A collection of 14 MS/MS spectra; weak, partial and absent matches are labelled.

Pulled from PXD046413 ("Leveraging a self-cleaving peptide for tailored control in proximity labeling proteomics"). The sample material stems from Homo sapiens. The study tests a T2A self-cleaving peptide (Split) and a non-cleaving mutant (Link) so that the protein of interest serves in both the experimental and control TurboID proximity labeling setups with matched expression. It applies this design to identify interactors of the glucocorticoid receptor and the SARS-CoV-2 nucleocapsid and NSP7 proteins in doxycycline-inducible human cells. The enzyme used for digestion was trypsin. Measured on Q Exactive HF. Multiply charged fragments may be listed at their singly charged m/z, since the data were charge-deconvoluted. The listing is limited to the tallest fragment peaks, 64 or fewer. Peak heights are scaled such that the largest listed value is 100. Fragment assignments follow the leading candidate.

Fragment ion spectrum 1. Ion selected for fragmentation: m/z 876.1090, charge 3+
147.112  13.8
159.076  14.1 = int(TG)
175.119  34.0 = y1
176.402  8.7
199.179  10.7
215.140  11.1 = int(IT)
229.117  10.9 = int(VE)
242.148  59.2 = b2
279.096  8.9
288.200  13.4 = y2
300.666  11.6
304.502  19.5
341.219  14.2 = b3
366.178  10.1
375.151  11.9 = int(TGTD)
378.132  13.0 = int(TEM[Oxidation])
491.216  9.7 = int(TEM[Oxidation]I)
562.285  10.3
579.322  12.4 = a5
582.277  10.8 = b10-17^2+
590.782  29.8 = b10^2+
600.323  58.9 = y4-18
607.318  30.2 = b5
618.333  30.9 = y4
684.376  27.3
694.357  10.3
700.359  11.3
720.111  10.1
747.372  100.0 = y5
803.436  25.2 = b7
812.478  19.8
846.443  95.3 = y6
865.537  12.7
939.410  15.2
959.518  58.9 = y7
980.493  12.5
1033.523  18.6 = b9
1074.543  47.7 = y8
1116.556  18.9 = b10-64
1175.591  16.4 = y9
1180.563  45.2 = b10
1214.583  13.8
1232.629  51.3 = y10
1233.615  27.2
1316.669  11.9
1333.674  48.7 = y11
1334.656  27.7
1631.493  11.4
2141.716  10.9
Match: LQVEHPVTEM[Oxidation]ITGTDLVEW[Oxidation]QLR
Certainty: moderate
Neutral mass: 2625.305 Da

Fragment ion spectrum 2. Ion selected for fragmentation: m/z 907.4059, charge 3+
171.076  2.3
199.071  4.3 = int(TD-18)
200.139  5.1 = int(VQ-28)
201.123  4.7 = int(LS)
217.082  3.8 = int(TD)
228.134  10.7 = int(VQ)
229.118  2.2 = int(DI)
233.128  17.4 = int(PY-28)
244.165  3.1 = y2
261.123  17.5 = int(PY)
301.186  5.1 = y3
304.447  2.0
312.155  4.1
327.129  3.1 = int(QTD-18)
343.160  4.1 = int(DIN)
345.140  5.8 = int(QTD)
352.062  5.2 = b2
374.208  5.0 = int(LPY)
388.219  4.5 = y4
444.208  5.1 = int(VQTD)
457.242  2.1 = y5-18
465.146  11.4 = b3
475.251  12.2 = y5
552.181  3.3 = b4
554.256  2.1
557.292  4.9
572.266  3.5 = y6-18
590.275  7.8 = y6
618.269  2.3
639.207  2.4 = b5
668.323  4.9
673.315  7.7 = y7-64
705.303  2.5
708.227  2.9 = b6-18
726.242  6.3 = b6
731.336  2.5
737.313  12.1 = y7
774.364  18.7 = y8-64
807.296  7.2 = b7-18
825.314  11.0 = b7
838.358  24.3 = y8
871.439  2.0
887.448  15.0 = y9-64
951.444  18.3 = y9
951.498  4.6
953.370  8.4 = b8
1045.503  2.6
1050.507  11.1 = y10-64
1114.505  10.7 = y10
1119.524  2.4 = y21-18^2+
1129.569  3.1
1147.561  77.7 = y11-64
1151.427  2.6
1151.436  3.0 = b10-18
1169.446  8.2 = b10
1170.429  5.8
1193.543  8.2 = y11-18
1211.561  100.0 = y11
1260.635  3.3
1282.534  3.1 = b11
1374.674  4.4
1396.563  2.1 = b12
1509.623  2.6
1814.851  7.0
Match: C[+119.0041]ELSSSVQTDINLPYLTM[+15.9949]DSSGPK
Certainty: weak
Neutral mass: 2719.196 Da

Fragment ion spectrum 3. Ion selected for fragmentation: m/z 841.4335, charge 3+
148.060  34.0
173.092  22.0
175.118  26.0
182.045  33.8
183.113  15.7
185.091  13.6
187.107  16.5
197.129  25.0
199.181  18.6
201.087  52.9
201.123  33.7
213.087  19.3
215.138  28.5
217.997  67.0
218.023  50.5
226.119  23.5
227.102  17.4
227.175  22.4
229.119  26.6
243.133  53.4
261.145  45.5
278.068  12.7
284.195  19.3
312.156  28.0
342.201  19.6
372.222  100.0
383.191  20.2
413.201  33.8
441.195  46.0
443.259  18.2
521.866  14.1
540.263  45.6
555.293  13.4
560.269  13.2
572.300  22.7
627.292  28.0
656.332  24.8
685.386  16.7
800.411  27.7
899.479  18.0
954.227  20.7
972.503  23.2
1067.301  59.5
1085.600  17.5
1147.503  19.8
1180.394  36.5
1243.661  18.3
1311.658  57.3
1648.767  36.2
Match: unidentified
Neutral mass: 2521.279 Da

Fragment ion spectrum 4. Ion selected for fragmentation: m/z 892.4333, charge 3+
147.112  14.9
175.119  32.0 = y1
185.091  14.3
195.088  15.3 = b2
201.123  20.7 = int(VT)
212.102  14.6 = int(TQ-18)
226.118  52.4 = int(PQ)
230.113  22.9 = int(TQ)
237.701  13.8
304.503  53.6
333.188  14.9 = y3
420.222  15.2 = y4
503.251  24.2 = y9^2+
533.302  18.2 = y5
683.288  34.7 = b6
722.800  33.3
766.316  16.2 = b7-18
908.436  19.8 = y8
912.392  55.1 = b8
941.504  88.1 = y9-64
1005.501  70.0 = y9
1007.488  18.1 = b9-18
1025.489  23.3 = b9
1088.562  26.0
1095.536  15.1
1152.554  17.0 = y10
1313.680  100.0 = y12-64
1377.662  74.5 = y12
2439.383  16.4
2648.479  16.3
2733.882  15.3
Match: GHNGW[Dioxidation]VTQIATTPQFPDM[Oxidation]ILSASR
Certainty: strong
Elemental formula: C116H179N33O38S
Protein match: Small ribosomal subunit protein RACK1 (RACK1, P63244)
Residues: 13-36
Neutral mass: 2674.278 Da

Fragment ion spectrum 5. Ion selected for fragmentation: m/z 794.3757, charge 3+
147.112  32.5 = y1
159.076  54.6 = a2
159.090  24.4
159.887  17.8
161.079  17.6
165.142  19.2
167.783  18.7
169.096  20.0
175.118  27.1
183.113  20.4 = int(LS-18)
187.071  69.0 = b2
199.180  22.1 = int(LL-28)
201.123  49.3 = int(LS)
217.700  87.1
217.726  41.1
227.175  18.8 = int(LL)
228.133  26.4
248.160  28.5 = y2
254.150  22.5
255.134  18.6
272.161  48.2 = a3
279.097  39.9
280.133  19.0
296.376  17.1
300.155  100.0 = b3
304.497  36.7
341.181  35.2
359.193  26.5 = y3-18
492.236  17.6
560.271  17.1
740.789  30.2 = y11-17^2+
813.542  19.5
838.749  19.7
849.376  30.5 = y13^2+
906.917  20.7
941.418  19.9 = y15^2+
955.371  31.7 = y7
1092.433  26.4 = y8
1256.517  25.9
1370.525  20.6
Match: DALLSALSIQNYHLEC[+119.0041]NETK
Certainty: very weak
Neutral mass: 2380.105 Da

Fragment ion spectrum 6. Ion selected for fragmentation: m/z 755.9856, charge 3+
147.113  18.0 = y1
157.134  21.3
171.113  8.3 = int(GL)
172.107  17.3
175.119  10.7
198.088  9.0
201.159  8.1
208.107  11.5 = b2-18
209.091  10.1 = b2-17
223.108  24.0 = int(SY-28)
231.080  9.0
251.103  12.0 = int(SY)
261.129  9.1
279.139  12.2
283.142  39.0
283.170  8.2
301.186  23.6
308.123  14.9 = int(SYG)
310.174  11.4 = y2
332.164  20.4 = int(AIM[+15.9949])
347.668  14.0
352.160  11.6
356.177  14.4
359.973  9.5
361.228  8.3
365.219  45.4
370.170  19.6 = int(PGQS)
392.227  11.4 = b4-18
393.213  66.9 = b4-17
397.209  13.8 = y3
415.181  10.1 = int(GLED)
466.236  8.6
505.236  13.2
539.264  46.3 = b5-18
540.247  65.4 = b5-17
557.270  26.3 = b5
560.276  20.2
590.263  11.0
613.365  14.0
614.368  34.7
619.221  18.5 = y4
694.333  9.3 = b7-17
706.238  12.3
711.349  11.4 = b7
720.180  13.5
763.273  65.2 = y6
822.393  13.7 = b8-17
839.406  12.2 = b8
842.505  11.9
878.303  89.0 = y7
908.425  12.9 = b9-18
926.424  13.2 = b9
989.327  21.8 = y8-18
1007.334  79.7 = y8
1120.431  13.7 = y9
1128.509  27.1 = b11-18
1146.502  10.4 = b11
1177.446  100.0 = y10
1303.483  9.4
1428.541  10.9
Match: QPAIM[+15.9949]PGQSYGLEDGSC[+119.0041]SYK
Certainty: weak
Neutral mass: 2264.935 Da

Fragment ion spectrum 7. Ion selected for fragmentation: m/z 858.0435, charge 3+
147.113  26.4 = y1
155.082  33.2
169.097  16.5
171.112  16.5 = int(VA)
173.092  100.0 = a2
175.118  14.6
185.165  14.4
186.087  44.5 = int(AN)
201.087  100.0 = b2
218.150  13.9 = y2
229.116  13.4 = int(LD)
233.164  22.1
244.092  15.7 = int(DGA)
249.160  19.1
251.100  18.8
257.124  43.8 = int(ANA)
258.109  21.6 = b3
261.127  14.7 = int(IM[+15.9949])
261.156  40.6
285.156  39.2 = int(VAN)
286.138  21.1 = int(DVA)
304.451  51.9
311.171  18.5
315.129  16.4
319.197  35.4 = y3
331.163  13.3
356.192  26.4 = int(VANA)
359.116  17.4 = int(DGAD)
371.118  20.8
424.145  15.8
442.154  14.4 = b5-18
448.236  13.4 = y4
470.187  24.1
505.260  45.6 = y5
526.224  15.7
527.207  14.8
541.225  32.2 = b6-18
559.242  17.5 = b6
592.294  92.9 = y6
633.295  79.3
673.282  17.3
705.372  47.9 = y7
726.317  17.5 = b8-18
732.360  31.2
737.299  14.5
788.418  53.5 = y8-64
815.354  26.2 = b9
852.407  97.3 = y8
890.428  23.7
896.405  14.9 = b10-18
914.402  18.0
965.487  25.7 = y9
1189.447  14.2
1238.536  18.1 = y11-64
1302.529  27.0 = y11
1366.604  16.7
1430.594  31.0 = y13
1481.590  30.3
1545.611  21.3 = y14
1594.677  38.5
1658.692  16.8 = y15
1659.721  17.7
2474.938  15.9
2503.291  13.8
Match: AEGSDVANAVLDGADC[+119.0041]IM[+15.9949]LSGETAK
Certainty: weak
Neutral mass: 2571.109 Da

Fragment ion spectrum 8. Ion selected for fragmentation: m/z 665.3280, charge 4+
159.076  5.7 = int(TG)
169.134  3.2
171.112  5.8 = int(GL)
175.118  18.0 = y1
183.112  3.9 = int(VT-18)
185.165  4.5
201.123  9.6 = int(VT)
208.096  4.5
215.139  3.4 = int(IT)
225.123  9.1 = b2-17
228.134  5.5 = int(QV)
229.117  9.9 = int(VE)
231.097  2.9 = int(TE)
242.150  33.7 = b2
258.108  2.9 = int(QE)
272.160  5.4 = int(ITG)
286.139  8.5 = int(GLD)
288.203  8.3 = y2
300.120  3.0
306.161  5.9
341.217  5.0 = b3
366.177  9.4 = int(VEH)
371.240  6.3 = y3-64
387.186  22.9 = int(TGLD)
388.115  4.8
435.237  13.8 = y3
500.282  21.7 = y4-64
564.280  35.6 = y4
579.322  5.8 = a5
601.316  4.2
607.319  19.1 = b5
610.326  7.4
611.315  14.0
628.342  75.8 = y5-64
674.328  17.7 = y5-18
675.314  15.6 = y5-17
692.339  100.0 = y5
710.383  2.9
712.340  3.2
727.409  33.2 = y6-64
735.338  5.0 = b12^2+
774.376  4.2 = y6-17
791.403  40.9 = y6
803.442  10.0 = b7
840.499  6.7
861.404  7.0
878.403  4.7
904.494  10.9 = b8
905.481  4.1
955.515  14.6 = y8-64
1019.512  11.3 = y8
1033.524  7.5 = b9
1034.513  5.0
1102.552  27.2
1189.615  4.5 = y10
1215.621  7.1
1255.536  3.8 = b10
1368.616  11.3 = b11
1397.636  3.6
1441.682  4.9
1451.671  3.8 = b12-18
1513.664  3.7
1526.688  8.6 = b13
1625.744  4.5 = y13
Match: LQVEHPVTEC[+119.0041]ITGLDLVQEM[+15.9949]IR
Certainty: weak
Neutral mass: 2657.283 Da

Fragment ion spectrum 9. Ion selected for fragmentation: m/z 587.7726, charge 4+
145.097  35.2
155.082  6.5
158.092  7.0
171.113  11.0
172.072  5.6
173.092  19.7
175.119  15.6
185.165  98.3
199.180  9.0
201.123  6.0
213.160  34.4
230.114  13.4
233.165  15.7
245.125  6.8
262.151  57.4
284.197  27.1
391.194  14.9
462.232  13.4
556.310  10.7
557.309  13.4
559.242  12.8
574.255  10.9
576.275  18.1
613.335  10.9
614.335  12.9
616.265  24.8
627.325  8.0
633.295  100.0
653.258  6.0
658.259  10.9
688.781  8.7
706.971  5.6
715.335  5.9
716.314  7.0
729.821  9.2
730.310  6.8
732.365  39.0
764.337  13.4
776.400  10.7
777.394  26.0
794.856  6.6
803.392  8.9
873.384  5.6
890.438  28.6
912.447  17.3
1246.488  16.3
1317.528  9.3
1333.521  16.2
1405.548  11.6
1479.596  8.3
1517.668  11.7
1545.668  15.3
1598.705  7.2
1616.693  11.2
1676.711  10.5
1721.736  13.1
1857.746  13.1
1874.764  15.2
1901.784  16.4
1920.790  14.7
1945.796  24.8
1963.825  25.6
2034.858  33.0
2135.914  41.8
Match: no peptide assigned
Neutral mass: 2347.061 Da

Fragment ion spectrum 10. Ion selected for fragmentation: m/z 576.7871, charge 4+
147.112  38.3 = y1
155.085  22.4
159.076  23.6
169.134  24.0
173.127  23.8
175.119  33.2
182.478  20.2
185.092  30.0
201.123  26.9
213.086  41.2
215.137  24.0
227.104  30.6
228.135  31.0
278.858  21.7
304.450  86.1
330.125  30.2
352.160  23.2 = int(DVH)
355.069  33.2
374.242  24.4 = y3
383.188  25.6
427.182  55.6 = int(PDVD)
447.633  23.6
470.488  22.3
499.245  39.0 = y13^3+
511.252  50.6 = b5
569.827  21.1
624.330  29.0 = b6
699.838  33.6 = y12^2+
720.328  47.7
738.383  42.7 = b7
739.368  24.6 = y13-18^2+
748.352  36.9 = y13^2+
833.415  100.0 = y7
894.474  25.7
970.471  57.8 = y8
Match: APEVNLNAPDVDVHGPDW[Trp->Kynurenin]NLK
Certainty: very weak
Neutral mass: 2303.119 Da

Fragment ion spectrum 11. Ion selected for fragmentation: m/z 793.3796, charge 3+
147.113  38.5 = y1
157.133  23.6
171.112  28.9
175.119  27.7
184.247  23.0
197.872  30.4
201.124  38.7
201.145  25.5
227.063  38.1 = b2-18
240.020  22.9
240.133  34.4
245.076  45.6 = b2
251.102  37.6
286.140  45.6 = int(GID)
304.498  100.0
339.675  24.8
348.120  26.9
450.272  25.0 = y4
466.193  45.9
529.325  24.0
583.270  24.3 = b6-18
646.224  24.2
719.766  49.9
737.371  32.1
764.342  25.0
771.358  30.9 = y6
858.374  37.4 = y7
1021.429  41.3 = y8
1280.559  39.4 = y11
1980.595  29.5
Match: EDVGTVVGIDLGTTYSC[+119.0041]VGVFK
Certainty: weak
Neutral mass: 2377.117 Da

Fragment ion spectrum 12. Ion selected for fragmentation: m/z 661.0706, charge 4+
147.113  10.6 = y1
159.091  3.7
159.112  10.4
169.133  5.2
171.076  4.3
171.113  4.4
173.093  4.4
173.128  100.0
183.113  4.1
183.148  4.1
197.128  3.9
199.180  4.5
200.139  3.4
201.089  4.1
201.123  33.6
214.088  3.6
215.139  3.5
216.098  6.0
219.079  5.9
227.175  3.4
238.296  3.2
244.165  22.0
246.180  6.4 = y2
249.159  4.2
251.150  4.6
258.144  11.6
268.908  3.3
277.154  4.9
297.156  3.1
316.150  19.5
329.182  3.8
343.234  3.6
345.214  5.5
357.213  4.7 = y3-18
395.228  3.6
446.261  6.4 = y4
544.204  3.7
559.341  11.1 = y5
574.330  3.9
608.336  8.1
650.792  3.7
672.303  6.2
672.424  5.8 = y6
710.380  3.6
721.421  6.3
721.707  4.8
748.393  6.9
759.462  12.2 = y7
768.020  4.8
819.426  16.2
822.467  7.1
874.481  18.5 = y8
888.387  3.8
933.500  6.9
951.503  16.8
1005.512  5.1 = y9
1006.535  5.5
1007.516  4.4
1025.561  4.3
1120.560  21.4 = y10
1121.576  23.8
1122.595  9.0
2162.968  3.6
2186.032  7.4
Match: DTSVVLSM[Oxidation]DNSRSLDMDSIIAEVK
Certainty: strong
Elemental formula: C108H185N29O43S2
Protein match: Keratin, type II cytoskeletal 8 (KRT8, P05787)
Residues: 241-264
Neutral mass: 2640.253 Da

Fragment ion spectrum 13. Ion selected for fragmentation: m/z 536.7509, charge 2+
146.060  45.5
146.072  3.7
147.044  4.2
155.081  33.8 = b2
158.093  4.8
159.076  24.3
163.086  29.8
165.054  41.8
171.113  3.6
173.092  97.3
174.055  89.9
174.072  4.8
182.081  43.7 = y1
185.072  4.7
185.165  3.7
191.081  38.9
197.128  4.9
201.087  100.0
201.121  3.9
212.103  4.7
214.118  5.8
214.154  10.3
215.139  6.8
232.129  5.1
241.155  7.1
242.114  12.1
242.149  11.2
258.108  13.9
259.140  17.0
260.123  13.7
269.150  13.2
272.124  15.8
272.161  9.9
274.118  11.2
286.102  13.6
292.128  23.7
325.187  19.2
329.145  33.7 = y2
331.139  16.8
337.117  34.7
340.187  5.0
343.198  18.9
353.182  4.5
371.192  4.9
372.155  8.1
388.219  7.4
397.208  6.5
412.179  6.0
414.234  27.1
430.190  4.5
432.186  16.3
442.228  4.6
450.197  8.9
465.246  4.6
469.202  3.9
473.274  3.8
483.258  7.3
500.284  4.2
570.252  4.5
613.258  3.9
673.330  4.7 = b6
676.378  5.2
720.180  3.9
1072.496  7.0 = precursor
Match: GPFELEAFY
Certainty: weak
Neutral mass: 1071.487 Da

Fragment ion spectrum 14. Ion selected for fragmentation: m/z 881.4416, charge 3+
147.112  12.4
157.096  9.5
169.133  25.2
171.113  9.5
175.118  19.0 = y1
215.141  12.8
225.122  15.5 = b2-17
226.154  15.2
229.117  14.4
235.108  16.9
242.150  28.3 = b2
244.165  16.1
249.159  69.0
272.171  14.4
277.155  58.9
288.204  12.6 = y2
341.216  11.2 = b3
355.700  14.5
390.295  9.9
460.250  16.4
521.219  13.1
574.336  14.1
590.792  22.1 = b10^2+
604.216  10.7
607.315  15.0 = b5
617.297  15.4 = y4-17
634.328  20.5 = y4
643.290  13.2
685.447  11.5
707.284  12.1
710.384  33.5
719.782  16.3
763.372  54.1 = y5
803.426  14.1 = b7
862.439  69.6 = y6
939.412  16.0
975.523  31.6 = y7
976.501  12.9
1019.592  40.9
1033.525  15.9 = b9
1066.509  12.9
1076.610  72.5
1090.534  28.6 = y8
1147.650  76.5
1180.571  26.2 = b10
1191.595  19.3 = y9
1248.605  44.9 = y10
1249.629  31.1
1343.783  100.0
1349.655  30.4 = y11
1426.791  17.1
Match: LQVEHPVTEM[Oxidation]ITGTDLVEW[Dioxidation]QLR
Certainty: strong
Elemental formula: C115H184N30O39S
Protein match: Methylcrotonoyl-CoA carboxylase subunit alpha, mitochondrial (MCCC1, Q96RQ3)
Residues: 340-361
Neutral mass: 2641.303 Da